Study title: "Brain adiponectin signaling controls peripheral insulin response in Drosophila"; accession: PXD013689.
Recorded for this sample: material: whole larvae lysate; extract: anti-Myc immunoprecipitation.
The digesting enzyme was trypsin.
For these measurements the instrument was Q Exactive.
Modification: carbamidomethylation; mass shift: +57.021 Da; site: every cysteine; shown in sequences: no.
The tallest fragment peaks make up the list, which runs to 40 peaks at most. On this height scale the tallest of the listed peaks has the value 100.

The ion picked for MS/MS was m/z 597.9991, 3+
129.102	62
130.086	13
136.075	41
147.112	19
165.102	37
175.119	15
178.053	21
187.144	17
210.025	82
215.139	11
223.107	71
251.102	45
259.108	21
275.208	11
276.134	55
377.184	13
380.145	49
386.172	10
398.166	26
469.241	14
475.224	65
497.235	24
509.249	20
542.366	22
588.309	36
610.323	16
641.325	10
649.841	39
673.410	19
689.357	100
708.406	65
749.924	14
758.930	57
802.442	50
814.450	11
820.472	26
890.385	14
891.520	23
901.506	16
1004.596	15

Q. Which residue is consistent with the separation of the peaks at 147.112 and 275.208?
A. Spacing 128.096 -> lysine (K), residue mass 128.095.

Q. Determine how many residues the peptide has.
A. 16 residues in total.

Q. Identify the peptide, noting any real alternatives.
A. FQTPADKLAFMGPLKK
Confidence: near certain

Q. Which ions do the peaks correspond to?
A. 147.112 y1 | 275.208 y2 | 542.366 y5 | 673.410 y6 | 820.472 y7 | 891.520 y8 | 1004.596 y9 | 708.406 y13(2+) | 758.930 y14(2+) | 276.134 b2 | 377.184 b3 | 129.102 y1-H2O | 130.086 y1-NH3 | 749.924 y14-H2O(2+) | 259.108 b2-NH3

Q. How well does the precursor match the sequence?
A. The calculated m/z equals 597.9990; accordingly, the error equals +0.1 ppm.

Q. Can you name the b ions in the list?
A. b2 and b3.